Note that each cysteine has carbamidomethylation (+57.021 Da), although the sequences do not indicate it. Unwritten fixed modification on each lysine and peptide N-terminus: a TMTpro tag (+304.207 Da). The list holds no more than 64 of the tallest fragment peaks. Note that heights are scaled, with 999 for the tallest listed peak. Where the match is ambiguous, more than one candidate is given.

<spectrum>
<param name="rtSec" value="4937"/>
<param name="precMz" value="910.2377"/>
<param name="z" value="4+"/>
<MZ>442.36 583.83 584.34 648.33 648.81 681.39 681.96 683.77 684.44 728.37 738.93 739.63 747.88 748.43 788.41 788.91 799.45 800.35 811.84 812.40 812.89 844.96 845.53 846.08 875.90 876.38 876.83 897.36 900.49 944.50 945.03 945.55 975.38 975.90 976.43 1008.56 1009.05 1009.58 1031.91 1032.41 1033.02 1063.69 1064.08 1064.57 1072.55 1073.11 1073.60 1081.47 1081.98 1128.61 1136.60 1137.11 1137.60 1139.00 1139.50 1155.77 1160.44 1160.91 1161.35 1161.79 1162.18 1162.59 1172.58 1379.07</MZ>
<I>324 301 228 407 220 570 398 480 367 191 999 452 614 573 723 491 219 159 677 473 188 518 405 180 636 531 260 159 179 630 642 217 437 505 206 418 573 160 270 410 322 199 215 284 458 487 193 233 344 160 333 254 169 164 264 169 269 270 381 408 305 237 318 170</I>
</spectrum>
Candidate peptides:
1. FLYAHDDEAQQQAQLVDSYIDKK | 99%
PTMs: only the fixed ones; Formula: C145[13C]21H256N34[15N]6O50; Bond coverage: 12 of 22; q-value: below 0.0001; Species: Streptomyces formicae; Neutral mass: 3636.922 Da; Order not fixed by the main ion series: F1-Y3, H5-D7, A13-Q14, S18-K23
Ion assignments:
ion	m/z
b11++	811.84
y11++	945.03
b12++	875.90
b10++	747.88
y12++	1009.05
b14++	975.90
b9++	683.77
b15++	1032.41
b8++	648.33
b16++	1081.98
y14++	1136.60
y15++	1172.58
b7++	583.83
b17++	1139.50
b4+	799.45
b3+	728.37

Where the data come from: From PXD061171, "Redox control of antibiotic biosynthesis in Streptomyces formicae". The sample material stems from Streptomyces formicae. Recorded for this sample: material: whole-cell biomass; medium: SFM agar; time: 5 days growth. Proteolysis: trypsin. Precursors were fragmented using CID; instrument: Orbitrap Eclipse. MS2 resolution: low (0.5 m/z tolerance).